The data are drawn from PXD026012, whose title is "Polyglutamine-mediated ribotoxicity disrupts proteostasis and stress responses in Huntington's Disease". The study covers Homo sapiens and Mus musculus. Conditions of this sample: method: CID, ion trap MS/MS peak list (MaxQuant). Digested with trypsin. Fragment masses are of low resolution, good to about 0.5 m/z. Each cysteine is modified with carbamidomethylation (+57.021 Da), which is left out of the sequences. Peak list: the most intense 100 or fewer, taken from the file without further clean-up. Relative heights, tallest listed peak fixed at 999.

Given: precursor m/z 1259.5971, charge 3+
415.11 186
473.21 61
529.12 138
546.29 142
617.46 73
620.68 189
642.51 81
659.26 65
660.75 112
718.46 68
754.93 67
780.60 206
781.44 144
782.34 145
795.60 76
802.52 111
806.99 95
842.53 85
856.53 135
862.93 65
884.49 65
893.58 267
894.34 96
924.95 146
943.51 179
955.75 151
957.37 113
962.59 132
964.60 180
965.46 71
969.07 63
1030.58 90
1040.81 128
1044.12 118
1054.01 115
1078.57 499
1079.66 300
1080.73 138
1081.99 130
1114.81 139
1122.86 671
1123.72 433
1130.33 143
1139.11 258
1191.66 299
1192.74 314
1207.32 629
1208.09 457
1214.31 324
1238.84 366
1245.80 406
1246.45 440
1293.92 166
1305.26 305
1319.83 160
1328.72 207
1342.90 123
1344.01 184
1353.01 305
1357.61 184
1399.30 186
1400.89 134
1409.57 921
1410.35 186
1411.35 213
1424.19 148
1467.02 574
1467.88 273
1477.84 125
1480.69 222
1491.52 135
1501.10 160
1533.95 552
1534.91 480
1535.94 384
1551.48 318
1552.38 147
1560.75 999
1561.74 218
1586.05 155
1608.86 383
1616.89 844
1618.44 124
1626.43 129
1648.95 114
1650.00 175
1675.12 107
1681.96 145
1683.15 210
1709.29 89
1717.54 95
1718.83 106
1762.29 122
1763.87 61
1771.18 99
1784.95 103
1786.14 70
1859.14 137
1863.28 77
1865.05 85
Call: (+43.01)-DGQAMLWDLNEGKHLYTLDGGDIINALCFSPNR
Estimated probability: 80%
Neutral mass: 3775.769 Da
Annotated peaks: 1409.57 [y25(2+)] | 1122.86 [b19(2+)] | 1207.32 [y32(3+)] | 1467.02 [y26(2+)] | 1533.95 [y14] | 1078.57 [y9] | 1534.91 [y14 isotope] | 1353.01 [y24(2+)] | 1079.66 [y9 isotope] | 1191.66 [y10] | 893.58 [y7] | 780.60 [y6] | 415.11 [b4] | 964.60 [y8] | 943.51 [b8-NH3] | 1293.92 [b23(2+)] | 1681.96 [y29(2+)] | 546.29 [b5] | 1648.95 [y15] | 1717.54 [y30(2+)] | 965.46 [y8 isotope] | 862.93 [b23(3+)] | 659.26 [b6] | 473.21 [y4]